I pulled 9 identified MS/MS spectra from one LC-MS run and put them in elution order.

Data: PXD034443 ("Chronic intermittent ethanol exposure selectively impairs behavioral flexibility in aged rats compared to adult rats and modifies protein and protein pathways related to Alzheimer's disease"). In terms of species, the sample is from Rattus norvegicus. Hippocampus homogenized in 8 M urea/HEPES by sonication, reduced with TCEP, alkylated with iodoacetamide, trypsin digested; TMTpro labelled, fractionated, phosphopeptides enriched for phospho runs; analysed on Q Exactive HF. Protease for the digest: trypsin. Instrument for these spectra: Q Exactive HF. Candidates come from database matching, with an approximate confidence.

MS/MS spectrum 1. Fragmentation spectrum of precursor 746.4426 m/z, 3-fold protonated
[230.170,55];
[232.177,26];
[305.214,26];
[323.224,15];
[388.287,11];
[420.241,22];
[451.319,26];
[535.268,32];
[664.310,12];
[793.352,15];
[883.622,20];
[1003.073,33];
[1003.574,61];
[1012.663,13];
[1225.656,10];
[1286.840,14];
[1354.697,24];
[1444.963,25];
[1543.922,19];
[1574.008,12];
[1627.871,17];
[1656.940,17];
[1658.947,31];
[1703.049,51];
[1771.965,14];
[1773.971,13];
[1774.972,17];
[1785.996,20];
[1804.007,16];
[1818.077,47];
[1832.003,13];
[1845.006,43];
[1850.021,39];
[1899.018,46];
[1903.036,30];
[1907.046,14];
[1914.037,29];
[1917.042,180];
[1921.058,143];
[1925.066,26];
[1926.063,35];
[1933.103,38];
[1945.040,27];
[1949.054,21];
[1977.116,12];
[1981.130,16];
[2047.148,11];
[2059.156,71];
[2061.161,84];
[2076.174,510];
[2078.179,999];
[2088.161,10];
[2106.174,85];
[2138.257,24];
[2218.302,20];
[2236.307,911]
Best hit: [TMTpro]-DDEEK[TMTpro]EK[TMTpro]K[TMTpro]
Assignment confidence: 90%
Formula: C73[13C]28H169N15[15N]8O31
Error: +0.1 ppm
Share of listed intensity explained: 8%
Fragment annotation: [(305.214, "intact tag"), (420.241, "b1"), (451.319, "y1"), (535.268, "b2"), (664.310, "b3"), (793.352, "b4"), (883.622, "y2"), (1012.663, "y3"), (1225.656, "b5"), (1354.697, "b6"), (1444.963, "y4"), (1574.008, "y5"), (1703.049, "y6"), (1818.077, "y7")]

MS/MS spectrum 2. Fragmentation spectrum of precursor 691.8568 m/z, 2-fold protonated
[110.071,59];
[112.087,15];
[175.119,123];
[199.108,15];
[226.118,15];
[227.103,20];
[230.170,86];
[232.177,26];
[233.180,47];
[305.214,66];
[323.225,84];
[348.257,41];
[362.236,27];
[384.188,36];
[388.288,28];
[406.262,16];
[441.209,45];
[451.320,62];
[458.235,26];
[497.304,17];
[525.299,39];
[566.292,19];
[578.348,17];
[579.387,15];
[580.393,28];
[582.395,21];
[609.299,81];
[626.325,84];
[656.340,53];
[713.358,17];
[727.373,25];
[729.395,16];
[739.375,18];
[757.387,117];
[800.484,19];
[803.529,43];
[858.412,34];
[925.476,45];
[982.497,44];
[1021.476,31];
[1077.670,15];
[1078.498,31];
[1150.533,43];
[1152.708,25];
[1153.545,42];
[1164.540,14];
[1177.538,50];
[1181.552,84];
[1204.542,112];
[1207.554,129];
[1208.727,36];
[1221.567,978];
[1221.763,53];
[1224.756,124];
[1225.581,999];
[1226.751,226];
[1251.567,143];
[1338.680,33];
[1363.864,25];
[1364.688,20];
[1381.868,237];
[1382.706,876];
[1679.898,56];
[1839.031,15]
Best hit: [TMTpro]-GYMTPAGPER
Assignment confidence: 90%
Formula: C54[13C]7H96N14[15N]2O18S
Error: +0.4 ppm
Share of listed intensity explained: 30%
Source protein: Protein bassoon (Bsn, O88778)
Fragment annotation: [(112.087, "imm. R-NH3"), (175.119, "y1"), (305.214, "intact tag"), (362.236, "b1"), (384.188, "y3-NH3"), (441.209, "y4-NH3"), (458.235, "y4"), (497.304, "a2"), (525.299, "b2"), (609.299, "y6-NH3"), (626.325, "y6"), (656.340, "b3"), (727.373, "y7"), (729.395, "a4"), (739.375, "b4-H2O"), (757.387, "b4"), (858.412, "y8"), (925.476, "b6"), (982.497, "b7"), (1021.476, "y9"), (1382.706, "parent")]

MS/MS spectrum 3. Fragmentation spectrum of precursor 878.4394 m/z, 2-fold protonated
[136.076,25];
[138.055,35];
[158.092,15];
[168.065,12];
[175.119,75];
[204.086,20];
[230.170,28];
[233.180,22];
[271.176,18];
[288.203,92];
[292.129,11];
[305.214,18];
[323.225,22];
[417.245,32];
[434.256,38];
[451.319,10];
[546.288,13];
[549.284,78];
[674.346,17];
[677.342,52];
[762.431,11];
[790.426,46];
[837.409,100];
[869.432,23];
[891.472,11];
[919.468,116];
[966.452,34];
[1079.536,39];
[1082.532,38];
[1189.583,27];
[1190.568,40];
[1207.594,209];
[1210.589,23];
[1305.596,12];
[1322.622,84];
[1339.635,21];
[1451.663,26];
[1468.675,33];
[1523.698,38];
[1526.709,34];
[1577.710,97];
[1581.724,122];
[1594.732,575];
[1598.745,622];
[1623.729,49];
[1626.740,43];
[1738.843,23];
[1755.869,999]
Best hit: [TMTpro]-EDQLEYQEELR
Assignment confidence: 99%
Formula: C69[13C]7H119N17[15N]2O28
Error: -0.3 ppm
Share of listed intensity explained: 57%
Source protein: Dedicator of cytokinesis 10 (Dock10, A0ABK0KZN9)
Fragment annotation: [(136.076, "imm. Y"), (158.092, "y1-NH3"), (175.119, "y1"), (271.176, "y2-NH3"), (288.203, "y2"), (305.214, "intact tag"), (417.245, "y3"), (434.256, "b1"), (546.288, "y4"), (549.284, "b2"), (674.346, "y5"), (677.342, "b3"), (762.431, "a4"), (790.426, "b4"), (837.409, "y6"), (869.432, "parent-H2O++"), (891.472, "a5"), (919.468, "b5"), (966.452, "y7"), (1079.536, "y8"), (1082.532, "b6"), (1189.583, "y9-H2O"), (1190.568, "y9-NH3"), (1207.594, "y9"), (1210.589, "b7"), (1305.596, "y10-NH3"), (1322.622, "y10"), (1339.635, "b8"), (1468.675, "b9"), (1755.869, "parent")]

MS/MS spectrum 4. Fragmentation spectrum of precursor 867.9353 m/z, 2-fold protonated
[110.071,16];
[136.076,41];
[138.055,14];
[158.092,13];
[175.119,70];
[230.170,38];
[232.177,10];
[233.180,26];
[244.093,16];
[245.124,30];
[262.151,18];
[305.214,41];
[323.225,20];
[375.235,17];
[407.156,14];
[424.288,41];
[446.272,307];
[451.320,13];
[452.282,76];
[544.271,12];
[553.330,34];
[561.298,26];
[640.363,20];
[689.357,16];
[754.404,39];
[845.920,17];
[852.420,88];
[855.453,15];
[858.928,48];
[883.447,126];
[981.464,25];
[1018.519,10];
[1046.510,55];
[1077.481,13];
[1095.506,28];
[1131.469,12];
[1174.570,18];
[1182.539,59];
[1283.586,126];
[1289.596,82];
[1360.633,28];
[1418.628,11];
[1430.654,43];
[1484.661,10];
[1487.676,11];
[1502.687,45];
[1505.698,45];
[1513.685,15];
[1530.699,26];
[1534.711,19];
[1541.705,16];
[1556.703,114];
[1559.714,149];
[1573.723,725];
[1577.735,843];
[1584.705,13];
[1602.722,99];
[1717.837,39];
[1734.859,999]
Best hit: [TMTpro]-FTSNEYQDALSR
Assignment confidence: 99%
Formula: C69[13C]7H116N18[15N]2O26
Error: +0.9 ppm
Share of listed intensity explained: 51%
Source protein: N-acetylgalactosamine-6-sulfatase (Galns, Q32KJ6)
Fragment annotation: [(136.076, "imm. Y"), (158.092, "y1-NH3"), (175.119, "y1"), (245.124, "y2-NH3"), (262.151, "y2"), (305.214, "intact tag"), (375.235, "y3"), (407.156, "int(NEY)"), (424.288, "a1"), (446.272, "y4"), (452.282, "b1"), (544.271, "y5-NH3"), (553.330, "b2"), (561.298, "y5"), (640.363, "b3"), (689.357, "y6"), (754.404, "b4"), (852.420, "y7"), (855.453, "a5"), (858.928, "parent-H2O++"), (883.447, "b5"), (981.464, "y8"), (1018.519, "a6"), (1046.510, "b6"), (1095.506, "y9"), (1174.570, "b7"), (1182.539, "y10"), (1283.586, "y11"), (1289.596, "b8"), (1360.633, "b9"), (1734.859, "parent")]

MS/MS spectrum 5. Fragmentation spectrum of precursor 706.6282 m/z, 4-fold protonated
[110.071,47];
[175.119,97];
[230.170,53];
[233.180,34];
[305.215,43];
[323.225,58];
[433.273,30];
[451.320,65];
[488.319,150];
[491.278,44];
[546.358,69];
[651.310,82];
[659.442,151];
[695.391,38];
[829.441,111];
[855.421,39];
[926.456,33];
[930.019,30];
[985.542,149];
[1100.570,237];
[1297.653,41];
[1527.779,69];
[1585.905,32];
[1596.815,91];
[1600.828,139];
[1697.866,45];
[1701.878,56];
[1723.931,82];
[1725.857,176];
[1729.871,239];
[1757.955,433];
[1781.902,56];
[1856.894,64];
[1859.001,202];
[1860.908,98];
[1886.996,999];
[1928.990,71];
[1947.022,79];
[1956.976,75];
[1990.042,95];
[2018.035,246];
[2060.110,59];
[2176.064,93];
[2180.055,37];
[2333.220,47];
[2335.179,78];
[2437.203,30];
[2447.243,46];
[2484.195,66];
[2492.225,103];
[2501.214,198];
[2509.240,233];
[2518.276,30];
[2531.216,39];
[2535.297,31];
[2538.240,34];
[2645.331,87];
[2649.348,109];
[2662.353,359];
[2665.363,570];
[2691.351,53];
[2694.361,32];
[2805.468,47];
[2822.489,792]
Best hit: [TMTpro]-ADC[Carbamidomethyl]IINANK[TMTpro]DDRPEDLSLR
Assignment confidence: 99%
Formula: C106[13C]14H201N31[15N]4O40S
Error: -0.2 ppm
Share of listed intensity explained: 15%
Source protein: Afamin (Afm, P36953)
Fragment annotation: [(175.119, "y1"), (305.215, "intact tag"), (488.319, "y4"), (491.278, "b2"), (651.310, "b3"), (829.441, "y7"), (985.542, "y8"), (1100.570, "y9"), (1723.931, "b10"), (1947.022, "y14"), (2060.110, "y15"), (2333.220, "y17"), (2518.276, "b17-H2O")]

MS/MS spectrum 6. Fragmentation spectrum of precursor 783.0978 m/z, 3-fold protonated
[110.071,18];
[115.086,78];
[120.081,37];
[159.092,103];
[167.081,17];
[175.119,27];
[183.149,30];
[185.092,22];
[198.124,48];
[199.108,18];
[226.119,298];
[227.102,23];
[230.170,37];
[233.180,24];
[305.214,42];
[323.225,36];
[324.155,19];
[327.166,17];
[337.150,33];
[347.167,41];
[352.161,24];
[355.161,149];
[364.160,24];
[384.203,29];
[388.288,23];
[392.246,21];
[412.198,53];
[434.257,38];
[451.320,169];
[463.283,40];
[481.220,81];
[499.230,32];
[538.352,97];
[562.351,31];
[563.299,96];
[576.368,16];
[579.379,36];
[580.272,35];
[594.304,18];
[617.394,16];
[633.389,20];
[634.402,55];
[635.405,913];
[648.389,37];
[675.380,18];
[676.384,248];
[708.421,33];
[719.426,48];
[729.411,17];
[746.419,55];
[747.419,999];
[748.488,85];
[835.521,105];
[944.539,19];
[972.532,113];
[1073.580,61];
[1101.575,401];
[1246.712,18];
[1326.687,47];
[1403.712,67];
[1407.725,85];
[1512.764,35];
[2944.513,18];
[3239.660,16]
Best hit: [TMTpro]-EELAPQEPQWSLPSK[TMTpro]
Assignment confidence: 99%
Formula: C94[13C]14H169N21[15N]4O32
Error: -0.0 ppm
Share of listed intensity explained: 81%
Source protein: MAP7 domain-containing protein 1 (Map7d1, A0A8I5ZM56)
Fragment annotation: [(159.092, "imm. W"), (167.081, "int(PS-H2O)"), (185.092, "int(PS)"), (198.124, "int(PQ-CO)"), (199.108, "int(EP-CO)"), (226.119, "int(PQ)"), (227.102, "int(EP)"), (305.214, "intact tag"), (337.150, "int(PQE-H2O)"), (355.161, "int(PQE)"), (412.198, "int(PQW)"), (434.257, "b1"), (451.320, "y1"), (499.230, "int(PQWS)"), (538.352, "y2"), (563.299, "b2"), (580.272, "int(PQEPQ)"), (617.394, "y3-H2O"), (635.405, "y3"), (648.389, "a3"), (676.384, "b3"), (719.426, "a4"), (729.411, "b4-H2O"), (747.419, "b4"), (748.488, "y4"), (835.521, "y5"), (944.539, "a6"), (972.532, "b6"), (1073.580, "a7"), (1101.575, "b7"), (1246.712, "y8"), (1326.687, "b9"), (1512.764, "b10")]

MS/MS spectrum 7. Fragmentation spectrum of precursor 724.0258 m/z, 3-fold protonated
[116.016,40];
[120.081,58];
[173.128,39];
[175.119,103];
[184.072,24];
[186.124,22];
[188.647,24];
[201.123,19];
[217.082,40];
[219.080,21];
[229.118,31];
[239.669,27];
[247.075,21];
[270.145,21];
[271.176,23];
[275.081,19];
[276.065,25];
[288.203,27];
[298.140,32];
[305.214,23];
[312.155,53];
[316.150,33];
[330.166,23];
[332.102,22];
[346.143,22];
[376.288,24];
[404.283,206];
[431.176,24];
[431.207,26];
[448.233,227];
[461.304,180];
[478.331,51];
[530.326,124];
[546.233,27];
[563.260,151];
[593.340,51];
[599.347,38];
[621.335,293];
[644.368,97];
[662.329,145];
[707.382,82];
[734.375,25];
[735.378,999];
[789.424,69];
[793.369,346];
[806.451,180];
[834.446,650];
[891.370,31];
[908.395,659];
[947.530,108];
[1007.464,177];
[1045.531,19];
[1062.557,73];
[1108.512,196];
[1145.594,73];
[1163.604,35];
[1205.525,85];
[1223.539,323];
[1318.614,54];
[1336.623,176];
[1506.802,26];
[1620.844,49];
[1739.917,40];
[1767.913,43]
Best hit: [TMTpro]-VGC[Carbamidomethyl]NVLDTVDMVDC[Carbamidomethyl]LR
Assignment confidence: 99%
Formula: C83[13C]7H153N23[15N]2O30S3
Error: +0.1 ppm
Share of listed intensity explained: 89%
Source protein: Neuroligin-3 (Nlgn3, Q62889)
Fragment annotation: [(173.128, "int(TV-CO)"), (175.119, "y1"), (201.123, "int(TV)"), (217.082, "int(DT)"), (219.080, "int(DM-CO)"), (229.118, "int(LD)"), (247.075, "int(DM)"), (271.176, "y2-NH3"), (275.081, "int(C[Carbamidomethyl]N)"), (276.065, "int(DC[Carbamidomethyl])"), (288.203, "y2"), (298.140, "int(DTV-H2O)"), (305.214, "intact tag"), (312.155, "int(LDT-H2O)"), (316.150, "int(DTV)"), (330.166, "int(LDT)"), (332.102, "int(GC[Carbamidomethyl]N)"), (346.143, "int(VDM)"), (376.288, "a1"), (404.283, "b1"), (431.176, "int(DTVD)"), (431.207, "y3-NH3"), (448.233, "y3"), (461.304, "b2"), (546.233, "y4-NH3"), (563.260, "y4"), (593.340, "a3"), (621.335, "b3"), (662.329, "y5"), (707.382, "a4"), (735.378, "b4"), (793.369, "y6"), (806.451, "a5"), (834.446, "b5"), (891.370, "y7-NH3"), (908.395, "y7"), (947.530, "b6"), (1007.464, "y8"), (1045.531, "b7-NH3"), (1062.557, "b7"), (1108.512, "y9"), (1145.594, "b8-H2O"), (1163.604, "b8"), (1205.525, "y10-H2O"), (1223.539, "y10"), (1318.614, "y11-H2O"), (1336.623, "y11")]

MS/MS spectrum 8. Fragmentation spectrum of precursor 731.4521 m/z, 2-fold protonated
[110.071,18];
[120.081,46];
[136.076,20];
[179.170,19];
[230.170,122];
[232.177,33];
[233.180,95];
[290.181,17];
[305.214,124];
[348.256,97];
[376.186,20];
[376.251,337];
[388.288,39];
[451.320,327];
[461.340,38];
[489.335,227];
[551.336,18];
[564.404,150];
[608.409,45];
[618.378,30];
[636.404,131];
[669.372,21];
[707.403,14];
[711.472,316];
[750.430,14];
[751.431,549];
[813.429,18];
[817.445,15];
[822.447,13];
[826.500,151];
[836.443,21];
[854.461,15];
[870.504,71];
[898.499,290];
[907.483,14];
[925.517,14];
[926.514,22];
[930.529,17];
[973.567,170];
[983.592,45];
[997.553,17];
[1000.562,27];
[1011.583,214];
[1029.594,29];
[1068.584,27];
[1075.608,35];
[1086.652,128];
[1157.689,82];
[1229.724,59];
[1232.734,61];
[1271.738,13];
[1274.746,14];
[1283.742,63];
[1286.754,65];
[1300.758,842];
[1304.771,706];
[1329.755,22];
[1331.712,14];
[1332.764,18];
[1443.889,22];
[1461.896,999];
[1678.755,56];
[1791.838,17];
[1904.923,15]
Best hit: [TMTpro]-ALFDFLK[TMTpro]
Assignment confidence: 99%
Formula: C59[13C]14H114N10[15N]4O16
Error: +0.6 ppm
Share of listed intensity explained: 61%
Fragment annotation: [(120.081, "imm. F"), (305.214, "intact tag"), (348.256, "a1"), (376.186, "int(LFD)"), (376.251, "b1"), (451.320, "y1"), (461.340, "a2"), (489.335, "b2"), (564.404, "y2"), (608.409, "a3"), (636.404, "b3"), (711.472, "y3"), (751.431, "b4"), (826.500, "y4"), (870.504, "a5"), (898.499, "b5"), (973.567, "y5"), (983.592, "a6"), (1011.583, "b6"), (1086.652, "y6"), (1461.896, "parent")]

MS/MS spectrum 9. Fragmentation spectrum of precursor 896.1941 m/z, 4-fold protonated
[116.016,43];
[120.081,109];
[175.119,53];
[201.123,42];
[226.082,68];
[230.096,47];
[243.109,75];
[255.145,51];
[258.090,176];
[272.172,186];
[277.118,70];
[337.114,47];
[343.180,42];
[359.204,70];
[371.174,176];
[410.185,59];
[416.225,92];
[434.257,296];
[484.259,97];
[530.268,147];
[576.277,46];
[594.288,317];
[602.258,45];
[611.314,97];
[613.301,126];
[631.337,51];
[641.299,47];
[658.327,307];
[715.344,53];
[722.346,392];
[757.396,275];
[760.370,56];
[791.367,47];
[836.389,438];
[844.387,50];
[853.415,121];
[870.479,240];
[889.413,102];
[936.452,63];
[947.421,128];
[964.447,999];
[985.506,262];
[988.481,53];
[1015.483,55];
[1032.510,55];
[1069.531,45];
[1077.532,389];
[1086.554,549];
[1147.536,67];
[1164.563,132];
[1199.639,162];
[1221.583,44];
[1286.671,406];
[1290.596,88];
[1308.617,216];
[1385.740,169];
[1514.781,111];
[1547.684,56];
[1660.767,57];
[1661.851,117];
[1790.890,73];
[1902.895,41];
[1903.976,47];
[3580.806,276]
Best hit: [TMTpro]-EC[Carbamidomethyl]QNQISGSPC[Carbamidomethyl]ILEFEVSITDLVQNGSPR
Assignment confidence: 99%
Formula: C145[13C]7H246N40[15N]2O53S2
Error: +0.3 ppm
Share of listed intensity explained: 87%
Fragment annotation: [(120.081, "imm. F"), (175.119, "y1"), (201.123, "int(IS)"), (230.096, "int(PC[Carbamidomethyl]-CO)"), (243.109, "int(QN)"), (255.145, "y2-NH3"), (258.090, "int(PC[Carbamidomethyl])"), (272.172, "y2"), (277.118, "int(EF)"), (359.204, "y3"), (371.174, "int(PC[Carbamidomethyl]I)"), (416.225, "y4"), (434.257, "b1"), (484.259, "int(PC[Carbamidomethyl]IL)"), (530.268, "y5"), (576.277, "b2-H2O"), (594.288, "b2"), (613.301, "int(PC[Carbamidomethyl]ILE)"), (641.299, "y6-NH3"), (658.327, "y6"), (722.346, "b3"), (757.396, "y7"), (760.370, "int(PC[Carbamidomethyl]ILEF)"), (836.389, "b4"), (870.479, "y8"), (936.452, "a5"), (947.421, "b5-NH3"), (964.447, "b5"), (985.506, "y9"), (1069.531, "y10-NH3"), (1077.532, "b6"), (1086.554, "y10"), (1147.536, "b7-NH3"), (1164.563, "b7"), (1199.639, "y11"), (1221.583, "b8"), (1286.671, "y12"), (1290.596, "b9-H2O"), (1308.617, "b9"), (1385.740, "y13"), (1514.781, "y14"), (1547.684, "b11-H2O"), (1660.767, "b12-H2O"), (1661.851, "y15"), (1790.890, "y16"), (1902.895, "b14-H2O"), (1903.976, "y17")]